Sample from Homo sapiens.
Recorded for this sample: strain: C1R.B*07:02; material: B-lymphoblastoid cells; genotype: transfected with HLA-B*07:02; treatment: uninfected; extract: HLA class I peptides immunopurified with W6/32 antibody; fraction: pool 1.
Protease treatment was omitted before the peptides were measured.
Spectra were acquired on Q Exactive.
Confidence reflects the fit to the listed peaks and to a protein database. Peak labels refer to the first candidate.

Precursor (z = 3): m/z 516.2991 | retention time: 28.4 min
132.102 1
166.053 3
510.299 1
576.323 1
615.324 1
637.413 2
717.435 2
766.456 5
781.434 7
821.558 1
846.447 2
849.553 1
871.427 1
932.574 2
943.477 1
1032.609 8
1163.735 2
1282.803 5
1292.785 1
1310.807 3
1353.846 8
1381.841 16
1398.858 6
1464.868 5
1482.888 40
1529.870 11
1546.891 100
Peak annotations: 166.053 y1 | 781.434 y6 | 637.413 b6 | 766.456 b7 | 1163.735 b10 | 1310.807 b11 | 1381.841 b12 | 717.435 y6-CH4SO | 1292.785 b11-H2O | 1282.803 a11 | 1353.846 a12 | 510.299 parent-H2O³⁺ | 1546.891 parent
Proposed peptide: APRALKEIRKFAM[+15.9949]
Reliability: 99%
Close rivals: none
Mods: oxidation on M13; Chemical formula: C69H119N21O17S; Precursor mass error: -3.8 ppm; Share of listed intensity explained: 65%; Backbone bonds with an ion: 5 of 12; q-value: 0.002; Protein's organism: Homo sapiens; Neutral mass: 1545.875 Da; Stretches of unproven order: A1-K6, I8-K10